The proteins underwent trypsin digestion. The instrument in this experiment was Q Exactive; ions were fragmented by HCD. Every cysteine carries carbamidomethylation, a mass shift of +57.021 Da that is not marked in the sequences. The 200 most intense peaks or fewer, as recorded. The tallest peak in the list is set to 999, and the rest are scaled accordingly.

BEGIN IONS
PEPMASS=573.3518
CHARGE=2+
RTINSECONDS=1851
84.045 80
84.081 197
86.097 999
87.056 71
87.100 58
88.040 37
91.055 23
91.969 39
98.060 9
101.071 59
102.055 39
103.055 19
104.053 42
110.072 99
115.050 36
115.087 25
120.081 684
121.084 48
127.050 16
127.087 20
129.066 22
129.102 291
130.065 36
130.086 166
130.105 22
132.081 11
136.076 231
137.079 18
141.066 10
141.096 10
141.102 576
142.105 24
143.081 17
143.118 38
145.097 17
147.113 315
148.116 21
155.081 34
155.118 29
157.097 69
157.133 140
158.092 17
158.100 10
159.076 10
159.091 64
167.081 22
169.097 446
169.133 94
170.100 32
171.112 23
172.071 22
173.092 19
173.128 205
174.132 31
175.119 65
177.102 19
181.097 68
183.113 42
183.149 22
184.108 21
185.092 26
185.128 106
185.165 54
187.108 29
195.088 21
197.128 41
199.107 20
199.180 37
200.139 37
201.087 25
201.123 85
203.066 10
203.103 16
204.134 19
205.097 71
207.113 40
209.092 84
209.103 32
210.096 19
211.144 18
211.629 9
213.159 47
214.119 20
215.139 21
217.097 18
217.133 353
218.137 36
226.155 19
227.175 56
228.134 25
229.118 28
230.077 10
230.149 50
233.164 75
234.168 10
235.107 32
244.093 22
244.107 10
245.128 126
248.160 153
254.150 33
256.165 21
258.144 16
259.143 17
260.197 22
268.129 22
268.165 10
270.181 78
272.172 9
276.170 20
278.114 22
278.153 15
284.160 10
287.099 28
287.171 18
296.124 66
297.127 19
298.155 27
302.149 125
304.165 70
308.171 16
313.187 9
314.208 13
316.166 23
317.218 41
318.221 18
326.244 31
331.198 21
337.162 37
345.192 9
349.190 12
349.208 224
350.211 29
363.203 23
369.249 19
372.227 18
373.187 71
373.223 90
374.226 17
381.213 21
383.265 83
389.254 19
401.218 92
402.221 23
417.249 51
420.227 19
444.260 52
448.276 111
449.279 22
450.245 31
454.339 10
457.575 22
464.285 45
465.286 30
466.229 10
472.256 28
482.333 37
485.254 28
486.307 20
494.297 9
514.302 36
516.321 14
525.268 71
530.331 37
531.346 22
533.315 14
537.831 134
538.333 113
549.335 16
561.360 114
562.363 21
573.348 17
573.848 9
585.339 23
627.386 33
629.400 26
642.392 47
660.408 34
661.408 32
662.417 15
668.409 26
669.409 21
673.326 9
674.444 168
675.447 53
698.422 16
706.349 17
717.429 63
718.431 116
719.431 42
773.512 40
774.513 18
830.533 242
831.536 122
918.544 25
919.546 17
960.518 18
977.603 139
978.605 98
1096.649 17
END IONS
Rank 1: APFGVILVTTK
ID confidence: very strong
Molecular formula: C55H92N12O14
Calculated monoisotopic mass: 1144.6856 Da
Marked peaks: 84.081 [immonium K-17], 86.097 [immonium L/I], 87.100 [immonium L/I isotope], 120.081 [immonium F], 121.084 [immonium F isotope], 129.102 [y1-18], 130.086 [y1-17], 130.105 [y1-18 isotope], 141.102 [a2], 142.105 [a2 isotope], 147.113 [y1], 148.116 [y1 isotope], 157.097 [int(GV)], 158.100 [int(GV) isotope], 169.097 [b2], 170.100 [b2 isotope], 173.128 [int(VT-28)], 174.132 [int(VT-28) isotope], 177.102 [int(FG-28)], 183.113 [int(VT-18)], 185.092 [int(TT-18)], 185.165 [int(VI-28)], 199.180 [int(IL-28)], 201.123 [int(VT)], 203.103 [int(TT)], 205.097 [int(FG)], 213.159 [int(VI)], 217.133 [int(PF-28)], 218.137 [int(PF-28) isotope], 227.175 [int(IL)], 230.149 [y2-18], 245.128 [int(PF)], 248.160 [y2], 270.181 [int(GVI)], 298.155 [b3-18], 302.149 [int(PFG)], 304.165 [int(FGV)], 314.208 [int(LVT)], 316.166 [b3], 326.244 [int(VIL)], 331.198 [y3-18], 345.192 [a4], 349.208 [y3], 350.211 [y3 isotope], 373.187 [b4], 383.265 [int(GVIL)], 401.218 [int(PFGV)], 402.221 [int(PFGV) isotope], 417.249 [int(FGVI)], 444.260 [a5], 448.276 [y4], 449.279 [y4 isotope], 472.256 [b5], 514.302 [int(PFGVI)], 537.831 [y10^2+], 538.333 [y10^2+ isotope], 561.360 [y5], 562.363 [y5 isotope], 573.348 [p^2+], 573.848 [p^2+ isotope], 585.339 [b6], 627.386 [int(PFGVIL)], 674.444 [y6], 675.447 [y6 isotope], 698.422 [b7], 773.512 [y7], 774.513 [y7 isotope], 830.533 [y8], 831.536 [y8 isotope], 977.603 [y9], 978.605 [y9 isotope]